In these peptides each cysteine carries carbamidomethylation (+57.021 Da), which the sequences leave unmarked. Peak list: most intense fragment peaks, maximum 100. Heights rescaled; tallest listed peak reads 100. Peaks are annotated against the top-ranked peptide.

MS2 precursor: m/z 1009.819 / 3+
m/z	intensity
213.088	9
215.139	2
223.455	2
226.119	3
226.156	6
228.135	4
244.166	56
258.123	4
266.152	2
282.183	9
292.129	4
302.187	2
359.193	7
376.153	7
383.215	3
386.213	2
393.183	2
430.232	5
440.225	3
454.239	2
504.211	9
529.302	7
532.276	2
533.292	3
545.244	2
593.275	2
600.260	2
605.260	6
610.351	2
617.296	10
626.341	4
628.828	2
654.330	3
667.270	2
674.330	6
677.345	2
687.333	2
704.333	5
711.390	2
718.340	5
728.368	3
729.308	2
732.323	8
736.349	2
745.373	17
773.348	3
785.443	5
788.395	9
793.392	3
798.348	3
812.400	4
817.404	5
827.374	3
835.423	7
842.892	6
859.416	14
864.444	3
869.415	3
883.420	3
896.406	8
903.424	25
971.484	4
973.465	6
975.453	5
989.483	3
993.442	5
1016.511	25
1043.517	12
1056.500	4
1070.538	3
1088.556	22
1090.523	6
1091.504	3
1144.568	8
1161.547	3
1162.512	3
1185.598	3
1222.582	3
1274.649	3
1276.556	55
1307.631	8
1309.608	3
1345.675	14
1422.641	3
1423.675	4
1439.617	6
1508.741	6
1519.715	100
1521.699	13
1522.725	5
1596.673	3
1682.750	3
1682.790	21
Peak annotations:
244.17	y2
359.19	y3
430.23	y4
529.30	y5
788.40	y7
903.42	y8
1016.51	y9
1144.57	y10
1307.63	y11
654.33	y11^2+
1422.64	y12
1519.72	y13
1682.79	y14
736.35	b7
835.42	b8
989.48	b10
1088.56	b11
1274.65	b12
1345.68	b13
1508.74	b14
226.16	y2-H2O
610.35	y6-H2O
282.18	b3-H2O
532.28	b5-H2O
718.34	b7-H2O
817.40	b8-H2O
971.48	b10-H2O
1070.54	b11-H2O
213.09	int PD
258.12	int WA
292.13	int YQ
376.15	int YPD
504.21	int PDYQ
617.30	int PDYQL
732.32	int PDYQLD
Interpretation: LSVYSGEVGPVWAYPDYQLDCVVADPK
Probability correct: 99%
PTMs: only the fixed ones
Molecular formula: C139H203N31O43S
Intensity explained: 59%
Bond coverage: 17 of 26
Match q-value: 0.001
Protein match: Sorting nexin (snx9b, A0A8M9PBT0)
Protein's organism: Danio rerio
Residues the ladder does not order: L1-E7, G9-P10, C21-V22, P26-K27

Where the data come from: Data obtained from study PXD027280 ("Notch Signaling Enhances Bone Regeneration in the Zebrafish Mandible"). Sampled organism(s): Danio rerio. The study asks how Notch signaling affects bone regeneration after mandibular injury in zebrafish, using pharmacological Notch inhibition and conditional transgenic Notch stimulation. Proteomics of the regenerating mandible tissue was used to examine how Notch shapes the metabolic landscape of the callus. The sample: material: regenerating mandible tissue. enzyme=trypsin. MS instrument: Q Exactive HF. These are deconvoluted peaks, so an ion of higher charge, the precursor included, can appear at its 1+ m/z.